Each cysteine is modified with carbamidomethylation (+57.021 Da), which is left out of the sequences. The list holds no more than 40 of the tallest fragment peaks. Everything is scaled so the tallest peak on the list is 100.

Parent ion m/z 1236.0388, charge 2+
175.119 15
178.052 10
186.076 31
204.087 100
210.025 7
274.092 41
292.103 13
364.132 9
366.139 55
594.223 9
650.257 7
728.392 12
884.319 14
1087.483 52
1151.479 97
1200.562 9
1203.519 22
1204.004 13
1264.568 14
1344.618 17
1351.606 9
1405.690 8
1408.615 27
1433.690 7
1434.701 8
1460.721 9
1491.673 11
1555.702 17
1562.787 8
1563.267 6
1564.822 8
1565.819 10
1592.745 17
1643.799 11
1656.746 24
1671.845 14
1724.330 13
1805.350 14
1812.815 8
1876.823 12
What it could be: {"MYSVNGYTFGSLPGLSM[Oxidation]CAEDR": "very likely"}
Theoretical neutral mass: 2470.0603 Da
Precursor error: +1.1 ppm
Explained intensity: 44%
Source protein: Ceruloplasmin (CP, P00450)
Protein's organism: Homo sapiens
Order not shown by the fragments: M1-N5, G6-Y7, P13-L15, S16-M17, C18-D21
Interpreted peaks:
175.119 15 y1+
178.052 10 unknown
186.076 31 unknown
204.087 100 unknown
210.025 7 unknown
274.092 41 unknown
292.103 13 unknown
364.132 9 b3-H2O+
366.139 55 unknown
594.223 9 unknown
650.257 7 y5+
728.392 12 unknown
884.319 14 y7+
1087.483 52 y10-CH4SO+
1151.479 97 y10+
1200.562 9 y11-CH4SO+
1203.519 22 unknown
1204.004 13 unknown
1264.568 14 y11+
1344.618 17 y13-CH4SO+
1351.606 9 y12+
1405.690 8 unknown
1408.615 27 y13+
1433.690 7 unknown
1434.701 8 unknown
1460.721 9 unknown
1491.673 11 unknown
1555.702 17 y14+
1562.787 8 unknown
1563.267 6 unknown
1564.822 8 unknown
1565.819 10 unknown
1592.745 17 y15-CH4SO+
1643.799 11 unknown
1656.746 24 y15+
1671.845 14 unknown
1724.330 13 unknown
1805.350 14 unknown
1812.815 8 y17-CH4SO+
1876.823 12 y17+

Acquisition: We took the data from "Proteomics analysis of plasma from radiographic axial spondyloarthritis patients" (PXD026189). The biological source of the sample is Homo sapiens. Recorded for this sample: material: depleted plasma; treatment: adalimumab; clinical group: axial spondyloarthritis, non-responder. The proteins were cleaved with trypsin. Mass spectrometer used: Q Exactive HF.